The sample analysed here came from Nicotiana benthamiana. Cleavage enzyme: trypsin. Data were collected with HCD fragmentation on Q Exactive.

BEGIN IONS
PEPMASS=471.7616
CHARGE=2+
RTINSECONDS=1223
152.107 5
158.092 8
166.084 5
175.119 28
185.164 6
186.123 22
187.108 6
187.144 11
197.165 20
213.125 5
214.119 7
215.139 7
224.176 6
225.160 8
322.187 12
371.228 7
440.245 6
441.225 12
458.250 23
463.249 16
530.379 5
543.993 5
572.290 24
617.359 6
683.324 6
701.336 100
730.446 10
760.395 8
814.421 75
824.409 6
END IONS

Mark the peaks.
175.119 (y1+ +R); 458.250 (y3+ +PW); 572.290 (y4+ +N); 701.336 (y5+ +E); 814.421 (y6+ +I); 371.228 (b3+ +KIE); 158.092 (y1-NH3+); 441.225 (y3-NH3+); 683.324 (y5-H2O+); 224.176 (b2-H2O+); 225.160 (b2-NH3+); 463.249 (prec-NH3++)

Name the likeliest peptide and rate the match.
KIENPWR
Assignment confidence: high, 99%

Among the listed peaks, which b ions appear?
b3.

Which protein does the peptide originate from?
Sugar carrier protein C-like (LOC104237949, A0A1U7XVK1, Nicotiana sylvestris), residues 265 to 271; number of other genes with the same peptide: 1.